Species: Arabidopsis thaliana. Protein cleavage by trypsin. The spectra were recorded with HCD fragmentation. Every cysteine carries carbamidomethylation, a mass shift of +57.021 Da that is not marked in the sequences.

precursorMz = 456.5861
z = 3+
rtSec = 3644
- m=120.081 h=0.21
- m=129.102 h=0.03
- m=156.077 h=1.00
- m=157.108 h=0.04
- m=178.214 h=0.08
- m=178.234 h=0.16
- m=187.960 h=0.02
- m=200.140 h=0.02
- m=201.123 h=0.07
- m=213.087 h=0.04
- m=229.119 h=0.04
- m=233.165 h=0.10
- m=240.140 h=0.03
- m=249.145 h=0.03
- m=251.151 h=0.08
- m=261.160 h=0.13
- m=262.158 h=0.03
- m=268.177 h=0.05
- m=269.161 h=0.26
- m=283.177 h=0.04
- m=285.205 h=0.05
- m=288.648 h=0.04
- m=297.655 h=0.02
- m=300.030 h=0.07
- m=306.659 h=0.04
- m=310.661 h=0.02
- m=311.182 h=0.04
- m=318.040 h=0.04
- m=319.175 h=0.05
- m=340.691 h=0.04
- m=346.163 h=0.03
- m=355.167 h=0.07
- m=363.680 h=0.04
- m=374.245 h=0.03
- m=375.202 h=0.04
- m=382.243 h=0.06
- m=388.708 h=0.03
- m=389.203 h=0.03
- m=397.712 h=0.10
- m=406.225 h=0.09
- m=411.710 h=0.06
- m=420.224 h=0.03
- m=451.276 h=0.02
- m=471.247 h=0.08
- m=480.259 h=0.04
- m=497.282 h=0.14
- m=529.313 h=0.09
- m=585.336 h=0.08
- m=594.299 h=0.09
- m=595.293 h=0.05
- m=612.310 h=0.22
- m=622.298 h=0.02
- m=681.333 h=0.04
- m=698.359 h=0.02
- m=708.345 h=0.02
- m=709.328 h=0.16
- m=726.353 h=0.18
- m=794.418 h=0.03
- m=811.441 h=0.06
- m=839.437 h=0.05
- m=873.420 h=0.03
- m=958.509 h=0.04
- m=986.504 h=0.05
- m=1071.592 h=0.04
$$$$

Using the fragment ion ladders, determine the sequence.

For precursor m/z 456.5861 and charge 3+: neutral mass 1366.736 Da.

y ions in order from the C-terminus, measured from water plus a proton (19.018):
y1 156.077: +137.059 = H
y2 269.161: +113.084 = L/I
y3 382.243: +113.082 = L/I
y4 529.313: +147.070 = F
Gap between the last y ion and the whole peptide (MH+): 838.43 = unidentified residues

b series from the N-terminal end, starting value H+ (1.007):
b2 285.205: +284.198 = a gap (could be K + R, in either order)
b4 497.282: +212.077 = a gap (could be D + P, in either order)
b5 612.310: +115.028 = D
b6 726.353: +114.043 = N
b7 839.437: +113.084 = L/I
b8 986.504: +147.067 = F
Final b -> MH+ less water: 363.23 = unidentified residues

That gives [284.198][212.077]DNLFLLH; these steps do not settle the rest. L is written for L/I.

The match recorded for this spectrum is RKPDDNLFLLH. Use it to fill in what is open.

284.198 = RK (calculated 284.196)
212.077 = PD (calculated 212.080)
The whole peptide comes to 1366.736 Da, against 1366.736 measured.

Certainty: 99%
Matched peaks:
- immonium F, 120.08
- y1, 156.08
- int. PD, 213.09
- int. LF-CO, 233.17
- b4-H2O^2, 240.14
- b4^2, 249.15
- y2-H2O, 251.15
- int. LF, 261.16
- b2-NH3, 268.18
- y2, 269.16
- b2, 285.21
- b5-H2O^2, 297.66
- b5^2, 306.66
- b6-NH3^2, 355.17
- b6^2, 363.68
- int. LFL, 374.25
- int. NLF, 375.20
- y3, 382.24
- b7-NH3^2, 411.71
- b7^2, 420.22
- b4-NH3, 480.26
- b4, 497.28
- y4, 529.31
- b5-H2O, 594.30
- b5, 612.31
- a6, 698.36
- b6-H2O, 708.35
- b6-NH3, 709.33
- b6, 726.35
- a7, 811.44
- b7, 839.44
- a8, 958.51
- b8, 986.50